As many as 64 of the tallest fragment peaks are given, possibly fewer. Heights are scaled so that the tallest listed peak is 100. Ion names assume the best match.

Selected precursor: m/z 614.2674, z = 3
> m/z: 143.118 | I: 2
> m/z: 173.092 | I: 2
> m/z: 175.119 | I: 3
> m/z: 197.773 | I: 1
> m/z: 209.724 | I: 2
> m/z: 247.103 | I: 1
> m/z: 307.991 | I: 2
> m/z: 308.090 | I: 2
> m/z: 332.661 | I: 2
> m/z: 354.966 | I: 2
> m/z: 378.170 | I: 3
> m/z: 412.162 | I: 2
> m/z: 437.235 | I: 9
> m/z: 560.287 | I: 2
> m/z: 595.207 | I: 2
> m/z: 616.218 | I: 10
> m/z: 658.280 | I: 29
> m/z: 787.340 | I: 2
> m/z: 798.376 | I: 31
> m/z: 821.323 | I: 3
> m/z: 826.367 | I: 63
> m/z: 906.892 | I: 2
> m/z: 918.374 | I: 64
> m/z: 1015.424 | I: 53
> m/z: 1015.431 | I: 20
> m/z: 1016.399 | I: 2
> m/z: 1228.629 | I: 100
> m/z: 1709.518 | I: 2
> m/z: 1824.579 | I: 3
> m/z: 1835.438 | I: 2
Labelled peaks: 175.119 = y1 | 378.170 = b7++ | 658.280 = b6 | 798.376 = a8 | 821.323 = y6 | 826.367 = b8 | 918.374 = y7 | 1015.424 = y8
Assignment: ERDEAGPAPPC[+57.0215]MMHSR, probability 90%
Molecular formula: C73H117N25O25S3
Calculated mass: 1839.7815 Da
Share of listed intensity explained: 58%
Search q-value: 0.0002
Protein: Tubulointerstitial nephritis antigen-like (TINAGL1, Q9GZM7)
Position in protein: 299-314
Observed mass: 1839.780 Da
Order not shown by the fragments: E1-G6, C11-S15

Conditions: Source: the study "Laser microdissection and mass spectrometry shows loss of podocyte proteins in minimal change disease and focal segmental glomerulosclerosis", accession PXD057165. The specimen is from Homo sapiens. Sample conditions: material: kidney glomeruli (laser-microdissected, FFPE biopsy); clinical group: minimal change disease. The digestion used trypsin. The experiment used Q Exactive as its mass spectrometer.